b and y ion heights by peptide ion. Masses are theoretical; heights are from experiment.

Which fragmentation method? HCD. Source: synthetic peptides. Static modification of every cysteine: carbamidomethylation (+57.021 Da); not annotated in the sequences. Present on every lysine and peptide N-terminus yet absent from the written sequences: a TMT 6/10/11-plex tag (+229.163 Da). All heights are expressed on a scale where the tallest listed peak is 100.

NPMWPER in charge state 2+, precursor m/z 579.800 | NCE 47
* 815.387 -> 16 "y_6"
* 758.386 -> 4 "b_4"
* 718.334 -> 4 "y_5"
* 587.294 -> 11 "y_4"
* 572.306 -> 48 "b_3"
* 441.266 -> 34 "b_2"
* 401.214 -> 28 "y_3"
* 344.213 -> 100 "b_1"
* 304.162 -> 3 "y_2"
* 175.119 -> 83 "y_1"

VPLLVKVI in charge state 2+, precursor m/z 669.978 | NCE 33
* 1010.718 -> 75 "y_7"
* 913.665 -> 2 "y_6"
* 800.581 -> 5 "y_5"
* 751.528 -> 4 "b_5"
* 687.497 -> 8 "y_4"
* 652.460 -> 4 "b_4"
* 604.431 -> 18 "b_7^2"
* 588.428 -> 9 "y_3"
* 554.897 -> 12 "b_6^2"
* 539.375 -> 2 "b_3"
* 505.862 -> 6 "y_7^2"
* 329.239 -> 100 "b_1"
* 231.170 -> 2 "y_2"

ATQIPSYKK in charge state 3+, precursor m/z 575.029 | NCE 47
* 1080.682 -> 24 "y_5"
* 983.629 -> 4 "y_4"
* 896.597 -> 5 "y_3"
* 827.482 -> 6 "b_6"
* 733.534 -> 9 "y_2"
* 643.398 -> 31 "b_4"
* 597.387 -> 6 "y_6^2"
* 540.845 -> 24 "y_5^2"
* 530.314 -> 100 "b_3"
* 492.318 -> 7 "y_4^2"
* 402.255 -> 42 "b_2"
* 376.276 -> 58 "y_1"
* 301.207 -> 38 "b_1"

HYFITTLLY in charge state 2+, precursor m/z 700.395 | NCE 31
* 1218.708 -> 2 "b_8"
* 1105.624 -> 22 "b_7"
* 992.540 -> 41 "b_6"
* 891.493 -> 24 "b_5"
* 790.445 -> 71 "b_4"
* 677.361 -> 100 "b_3"
* 553.316 -> 2 "b_7^2"
* 530.292 -> 29 "b_2"
* 496.774 -> 29 "b_6^2"
* 446.250 -> 29 "b_5^2"
* 395.726 -> 88 "b_4^2"
* 367.229 -> 17 "b_1"
* 295.165 -> 29 "y_2"
* 182.081 -> 15 "y_1"

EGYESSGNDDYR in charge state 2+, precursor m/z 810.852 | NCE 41
* 1283.522 -> 5 "b_10"
* 1262.492 -> 4 "y_11"
* 1168.496 -> 3 "b_9"
* 1053.469 -> 2 "b_8"
* 1042.407 -> 1 "y_9"
* 939.426 -> 2 "b_7"
* 913.365 -> 5 "y_8"
* 882.404 -> 3 "b_6"
* 826.333 -> 2 "y_7"
* 795.372 -> 6 "b_5"
* 739.301 -> 2 "y_6"
* 708.340 -> 14 "b_4"
* 579.298 -> 12 "b_3"
* 568.236 -> 1 "y_4"
* 453.209 -> 11 "y_3"
* 416.234 -> 10 "b_2"
* 359.213 -> 13 "b_1"
* 338.182 -> 100 "y_2"
* 175.119 -> 25 "y_1"

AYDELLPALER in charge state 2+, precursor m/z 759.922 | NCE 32
* 1344.725 -> 22 "b_10"
* 1218.636 -> 41 "y_10"
* 1215.682 -> 7 "b_9"
* 1102.598 -> 16 "b_8"
* 1055.573 -> 22 "y_9"
* 1031.561 -> 3 "b_7"
* 940.546 -> 78 "y_8"
* 934.508 -> 100 "b_6"
* 821.424 -> 62 "b_5"
* 811.504 -> 25 "y_7"
* 708.340 -> 34 "b_4"
* 698.420 -> 14 "y_6"
* 585.336 -> 34 "y_5"
* 579.298 -> 83 "b_3"
* 488.283 -> 2 "y_4"
* 464.271 -> 15 "b_2"
* 417.246 -> 3 "y_3"
* 304.162 -> 4 "y_2"
* 301.207 -> 40 "b_1"
* 175.119 -> 60 "y_1"

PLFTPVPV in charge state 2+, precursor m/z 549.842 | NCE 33
* 884.544 -> 44 "b_6"
* 785.476 -> 2 "b_5"
* 688.423 -> 26 "b_4"
* 587.375 -> 10 "b_3"
* 440.307 -> 5 "b_2"
* 215.139 -> 100 "y_2"

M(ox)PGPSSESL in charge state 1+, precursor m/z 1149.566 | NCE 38
* 1018.471 -> 2 "b_8"
* 931.439 -> 4 "b_7"
* 802.397 -> 1 "b_6"
* 773.368 -> 100 "y_8"
* 715.365 -> 3 "b_5"
* 676.315 -> 4 "y_7"
* 619.293 -> 12 "y_6"
* 531.280 -> 7 "b_3"
* 474.258 -> 2 "b_2"
* 377.206 -> 39 "b_1"

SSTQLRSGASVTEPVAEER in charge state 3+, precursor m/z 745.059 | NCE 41
* 1331.644 -> 11 "y_13"
* 1244.612 -> 7 "y_12"
* 1187.590 -> 6 "y_11"
* 1116.553 -> 10 "y_10"
* 1030.029 -> 8 "b_18^2"
* 1029.521 -> 17 "y_9"
* 965.508 -> 7 "b_17^2"
* 958.987 -> 6 "y_18^2"
* 930.453 -> 24 "y_8"
* 900.986 -> 7 "b_16^2"
* 865.468 -> 13 "b_15^2"
* 829.405 -> 10 "y_7"
* 815.934 -> 18 "b_14^2"
* 800.918 -> 1 "y_15^2"
* 767.407 -> 76 "b_13^2"
* 746.425 -> 18 "b_5"
* 702.886 -> 25 "b_12^2"
* 700.362 -> 86 "y_6"
* 666.326 -> 1 "y_13^2"
* 652.362 -> 24 "b_11^2"
* 633.341 -> 51 "b_4"
* 602.828 -> 30 "b_10^2"
* 559.312 -> 6 "b_9^2"
* 523.793 -> 3 "b_8^2"
* 505.282 -> 17 "b_3"
* 504.241 -> 17 "y_4"
* 451.766 -> 17 "b_6^2"
* 433.204 -> 6 "y_3"
* 404.234 -> 10 "b_2"
* 350.685 -> 6 "y_6^2"
* 317.202 -> 11 "b_1"
* 304.162 -> 89 "y_2"
* 175.119 -> 100 "y_1"

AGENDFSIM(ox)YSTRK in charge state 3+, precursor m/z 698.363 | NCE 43
* 950.442 -> 23 "b_7"
* 883.520 -> 6 "y_5"
* 863.410 -> 17 "b_6"
* 720.457 -> 6 "y_4"
* 716.341 -> 100 "b_5"
* 633.424 -> 3 "y_3"
* 601.314 -> 22 "b_4"
* 532.377 -> 3 "y_2"
* 487.271 -> 32 "b_3"
* 442.264 -> 14 "y_5^2"
* 376.276 -> 67 "y_1"
* 360.732 -> 8 "y_4^2"
* 358.229 -> 26 "b_2"
* 317.216 -> 19 "y_3^2"
* 301.207 -> 47 "b_1"
* 266.692 -> 39 "y_2^2"
* 120.081 -> 66 "immonium F"

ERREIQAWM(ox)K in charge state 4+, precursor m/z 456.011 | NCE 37
* 1112.637 -> 3 "b_7"
* 709.390 -> 5 "y_3"
* 649.862 -> 10 "b_8^2"
* 556.822 -> 53 "b_7^2"
* 523.311 -> 34 "y_2"
* 521.304 -> 78 "b_6^2"
* 515.314 -> 3 "b_2"
* 457.274 -> 22 "b_5^2"
* 433.577 -> 23 "b_8^3"
* 400.732 -> 12 "b_4^2"
* 376.276 -> 100 "y_1"
* 371.551 -> 22 "b_7^3"
* 359.213 -> 8 "b_1"
* 347.872 -> 56 "b_6^3"
* 336.211 -> 13 "b_3^2"
* 305.185 -> 5 "b_5^3"
* 267.491 -> 13 "b_4^3"
* 258.161 -> 18 "b_2^2"
* 224.477 -> 4 "b_3^3"

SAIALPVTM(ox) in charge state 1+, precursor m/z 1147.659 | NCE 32
* 982.613 -> 4 "b_8"
* 881.566 -> 9 "b_7"
* 782.497 -> 4 "b_6"
* 685.445 -> 93 "b_5"
* 576.306 -> 3 "y_5"
* 572.361 -> 100 "b_4"
* 501.323 -> 29 "b_3"
* 463.222 -> 13 "y_4"
* 388.239 -> 13 "b_2"
* 317.202 -> 3 "b_1"
* 267.101 -> 8 "y_2"